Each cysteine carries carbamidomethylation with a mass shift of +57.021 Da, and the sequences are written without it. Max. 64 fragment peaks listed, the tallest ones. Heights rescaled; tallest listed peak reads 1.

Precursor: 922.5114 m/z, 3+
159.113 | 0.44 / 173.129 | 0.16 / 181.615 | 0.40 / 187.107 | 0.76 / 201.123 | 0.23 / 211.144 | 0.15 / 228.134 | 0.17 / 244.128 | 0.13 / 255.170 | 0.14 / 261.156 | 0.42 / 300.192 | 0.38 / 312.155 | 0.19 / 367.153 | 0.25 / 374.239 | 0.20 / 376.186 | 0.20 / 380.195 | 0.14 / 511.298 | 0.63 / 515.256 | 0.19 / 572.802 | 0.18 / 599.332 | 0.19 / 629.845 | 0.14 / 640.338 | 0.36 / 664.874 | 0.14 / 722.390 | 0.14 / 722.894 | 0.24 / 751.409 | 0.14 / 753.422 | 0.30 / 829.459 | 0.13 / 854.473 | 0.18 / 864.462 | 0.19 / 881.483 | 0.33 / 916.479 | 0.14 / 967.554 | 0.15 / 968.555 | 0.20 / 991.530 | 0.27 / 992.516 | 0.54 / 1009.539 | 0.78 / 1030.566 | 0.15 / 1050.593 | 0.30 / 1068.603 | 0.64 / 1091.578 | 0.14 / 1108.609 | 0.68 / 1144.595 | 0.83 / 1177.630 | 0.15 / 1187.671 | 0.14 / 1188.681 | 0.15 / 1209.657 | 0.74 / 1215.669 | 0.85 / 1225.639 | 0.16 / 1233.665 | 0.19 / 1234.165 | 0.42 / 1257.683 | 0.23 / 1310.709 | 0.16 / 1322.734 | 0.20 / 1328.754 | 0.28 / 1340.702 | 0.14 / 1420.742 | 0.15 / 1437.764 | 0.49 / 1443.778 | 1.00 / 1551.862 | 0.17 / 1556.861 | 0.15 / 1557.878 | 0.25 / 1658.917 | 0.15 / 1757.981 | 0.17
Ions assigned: {"159.113": "a(2)", "173.129": "internal TV-CO", "187.107": "b(2)", "201.123": "internal TV", "211.144": "internal IP", "228.134": "internal VQ", "244.128": "y(2)-NH3", "261.156": "y(2)", "300.192": "b(3)", "374.239": "y(3)", "376.186": "internal FLD", "380.195": "internal IEH", "511.298": "y(4)", "599.332": "b(11)-H2O²⁺", "640.338": "y(5)", "664.874": "b(12)²⁺", "722.390": "b(13)²⁺", "722.894": "b(13)²⁺+i", "753.422": "y(6)", "829.459": "b(15)²⁺", "854.473": "b(8)", "864.462": "y(7)-NH3", "881.483": "y(7)", "967.554": "b(9)", "991.530": "y(8)-H2O", "992.516": "y(8)-NH3", "1009.539": "y(8)", "1050.593": "b(10)-H2O", "1068.603": "b(10)", "1091.578": "y(9)-NH3", "1108.609": "y(9)", "1187.671": "a(11)", "1188.681": "a(11)+i", "1209.657": "y(10)", "1215.669": "b(11)", "1233.665": "y(21)²⁺", "1234.165": "y(21)²⁺+i", "1322.734": "y(11)", "1328.754": "b(12)", "1420.742": "y(12)-NH3", "1437.764": "y(12)", "1443.778": "b(13)", "1556.861": "b(14)"}
Proposed sequence: SVIPVRSDLTFLDLTVQQIEHLNK
ID confidence: 0.99
Elemental formula: C124H205N33O38
Monoisotopic mass: 2764.5123 Da
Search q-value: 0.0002
Neutral mass: 2764.512 Da
Order not fixed by the main ion series: S1-V2, P4-D8, N23-K24

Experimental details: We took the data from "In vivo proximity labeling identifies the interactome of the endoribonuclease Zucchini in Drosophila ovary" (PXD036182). Taxon: Drosophila melanogaster. Conditions of this sample: material: ovary; extract: streptavidin-enriched biotinylated peptides. The enzyme used for digestion was trypsin. Fragmentation: HCD; instrument: Orbitrap Eclipse.